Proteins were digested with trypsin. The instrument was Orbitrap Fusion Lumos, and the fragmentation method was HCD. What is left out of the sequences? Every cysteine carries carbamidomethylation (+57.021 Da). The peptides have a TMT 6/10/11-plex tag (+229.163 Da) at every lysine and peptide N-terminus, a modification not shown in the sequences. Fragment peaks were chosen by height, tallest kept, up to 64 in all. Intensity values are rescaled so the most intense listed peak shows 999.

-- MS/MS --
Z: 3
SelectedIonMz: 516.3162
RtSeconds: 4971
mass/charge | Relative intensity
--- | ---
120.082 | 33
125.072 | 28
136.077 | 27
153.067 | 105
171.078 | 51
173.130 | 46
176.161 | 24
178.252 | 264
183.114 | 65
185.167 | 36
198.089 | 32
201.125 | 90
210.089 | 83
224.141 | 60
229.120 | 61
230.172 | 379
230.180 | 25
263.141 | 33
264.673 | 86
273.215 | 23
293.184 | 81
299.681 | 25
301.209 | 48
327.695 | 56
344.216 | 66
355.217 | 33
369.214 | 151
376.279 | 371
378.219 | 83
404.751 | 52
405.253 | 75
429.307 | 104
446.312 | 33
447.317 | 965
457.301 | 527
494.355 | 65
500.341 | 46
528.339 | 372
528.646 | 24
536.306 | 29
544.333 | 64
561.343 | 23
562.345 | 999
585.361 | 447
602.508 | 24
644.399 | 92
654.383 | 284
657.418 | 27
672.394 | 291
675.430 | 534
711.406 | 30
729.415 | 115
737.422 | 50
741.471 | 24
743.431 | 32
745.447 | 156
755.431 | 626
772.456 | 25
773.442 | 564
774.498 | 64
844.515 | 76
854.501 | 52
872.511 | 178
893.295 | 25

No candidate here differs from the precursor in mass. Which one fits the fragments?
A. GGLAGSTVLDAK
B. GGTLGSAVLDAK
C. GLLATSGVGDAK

Candidate A.

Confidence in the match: confident, 99%
Fragment annotation:
376.279  y1
447.317  y2
562.345  y3
675.430  y4
774.498  y5
344.216  b2
457.301  b3
528.339  b4
585.361  b5
672.394  b6
773.442  b7
872.511  b8
544.333  y3-H2O
657.418  y4-H2O
654.383  b6-H2O
755.431  b7-H2O
854.501  b8-H2O
429.307  a3
500.341  a4
644.399  a6
745.447  a7
844.515  a8
173.130  int. TV-CO
183.114  int. TV-H2O
201.125  int. TV
229.120  int. LD
230.172  cleaved tag